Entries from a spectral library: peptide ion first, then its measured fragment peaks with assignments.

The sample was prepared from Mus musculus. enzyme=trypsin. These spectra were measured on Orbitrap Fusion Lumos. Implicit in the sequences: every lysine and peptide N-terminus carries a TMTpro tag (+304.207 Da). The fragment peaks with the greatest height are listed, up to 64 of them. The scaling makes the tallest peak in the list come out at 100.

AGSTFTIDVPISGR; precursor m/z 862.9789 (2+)
#1 120.081/1% imm F
#2 136.076/2%
#3 158.092/2% y1-NH3
#4 175.119/6% y1
#5 183.149/2% int(PI-CO)
#6 197.128/1% int(VP)
#7 211.144/3% int(PI)
#8 230.170/7%
#9 232.140/2% y2
#10 233.180/2%
#11 298.176/1% int(PIS)
#12 302.146/4% y3-NH3
#13 305.214/4% cleaved tag
#14 319.173/4% y3
#15 330.166/2% int(TID)
#16 348.257/5% a1
#17 376.251/13% b1
#18 426.234/2%
#19 433.273/4% b2
#20 435.236/2%
#21 451.319/2%
#22 469.277/4%
#23 482.776/2%
#24 492.310/2% a3
#25 512.283/7% y5-NH3
#26 520.306/4% b3
#27 529.309/23% y5
#28 568.346/1%
#29 593.356/1% a4
#30 603.343/2% b4-H2O
#31 610.368/4% y6-H2O
#32 621.353/7% b4
#33 628.378/100% y6
#34 726.378/2% y7-NH3
#35 740.426/1% a5
#36 743.404/5% y7
#37 750.414/1% b5-H2O
#38 768.421/6% b5
#39 825.451/2%
#40 851.459/3% b6-H2O
#41 856.487/3% y8
#42 869.469/6% b6
#43 957.536/5% y9
#44 964.540/1% b7-H2O
#45 982.554/3% b7
#46 1097.579/27% b8
#47 1104.604/5% y10
#48 1196.648/7% b9
#49 1205.655/4% y11
#50 1292.685/3% y12
#51 1349.705/11% y13
#52 1420.742/4%
#53 1477.766/2%
#54 1492.771/1%
#55 1495.790/6%
#56 1520.791/1%
#57 1523.818/1%
#58 1546.802/2%
#59 1550.807/6%
#60 1563.814/9%
#61 1564.814/18%
#62 1567.826/21%
#63 1680.919/2%
#64 1706.939/4%
How sure: 99%

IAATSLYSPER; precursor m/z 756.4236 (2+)
#1 110.071/5%
#2 136.076/7% imm Y
#3 158.092/4% y1-NH3
#4 173.150/3%
#5 175.119/29% y1
#6 227.102/5%
#7 230.114/10%
#8 230.170/19%
#9 233.180/7%
#10 255.145/3%
#11 287.136/3% y2-NH3
#12 305.214/16% cleaved tag
#13 313.151/4%
#14 321.209/8%
#15 323.226/9%
#16 365.725/6%
#17 384.188/15% y3-NH3
#18 388.288/4%
#19 390.304/14% a1
#20 401.215/7% y3
#21 418.299/24% b1
#22 434.257/3%
#23 438.252/3%
#24 451.322/8%
#25 454.209/3%
#26 471.220/5% y4-NH3
#27 488.247/8% y4
#28 489.336/10% b2
#29 548.299/3%
#30 553.279/3%
#31 560.374/7% b3
#32 564.399/3%
#33 661.418/4% b4
#34 667.324/7%
#35 678.419/3%
#36 680.094/3%
#37 713.470/30%
#38 730.443/5% b5-H2O
#39 747.413/3% parent-H2O++
#40 748.454/8% b5
#41 754.409/3%
#42 766.390/4%
#43 843.525/4% b6-H2O
#44 851.422/4% y7
#45 861.538/8% b6
#46 867.492/3%
#47 895.434/4%
#48 952.472/7% y8
#49 1023.512/9% y9
#50 1024.609/4% b7
#51 1094.547/30% y10
#52 1111.630/3% b8
#53 1182.619/3%
#54 1207.633/5%
#55 1282.678/9%
#56 1313.703/3%
#57 1321.697/3%
#58 1333.690/4%
#59 1336.691/4%
#60 1350.707/19%
#61 1356.724/100%
#62 1382.711/3%
#63 1384.717/4%
#64 1447.817/6%
How sure: 99%

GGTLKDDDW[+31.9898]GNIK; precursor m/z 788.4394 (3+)
#1 110.071/8%
#2 173.149/9%
#3 175.119/8%
#4 199.878/6%
#5 230.169/59%
#6 232.176/16%
#7 238.117/6%
#8 288.202/28%
#9 295.198/6%
#10 305.213/36% cleaved tag
#11 314.489/7%
#12 362.236/8% b1
#13 388.287/16%
#14 419.258/9% b2
#15 451.319/73% y1
#16 457.806/6%
#17 520.306/10% b3
#18 562.317/10%
#19 564.403/15% y2
#20 647.401/7%
#21 648.375/24% b7++
#22 659.439/7%
#23 675.398/30%
#24 678.447/10% y3
#25 714.400/20%
#26 728.410/8%
#27 735.464/14% y4
#28 761.082/8%
#29 886.456/12%
#30 936.510/20% y5-NH3
#31 943.500/7%
#32 953.536/28% y5
#33 1001.538/7% y12++
#34 1020.570/7%
#35 1025.595/9%
#36 1066.566/12%
#37 1087.068/8%
#38 1101.580/37%
#39 1119.590/8%
#40 1135.603/9%
#41 1141.608/10%
#42 1180.704/8%
#43 1180.716/29% b6
#44 1183.584/12% y7
#45 1224.630/7%
#46 1251.638/7%
#47 1253.645/7%
#48 1298.610/23% y8
#49 1351.689/7%
#50 1410.771/41% b8
#51 1418.675/8%
#52 1421.732/8%
#53 1427.792/7%
#54 1511.813/25%
#55 1530.787/6%
#56 1685.850/6% b10
#57 1799.906/20% b11
#58 1908.623/6%
#59 1912.984/17% b12
#60 2059.090/18%
#61 2184.112/10%
#62 2190.159/26%
#63 2203.158/100%
#64 2345.277/17%
How sure: 90%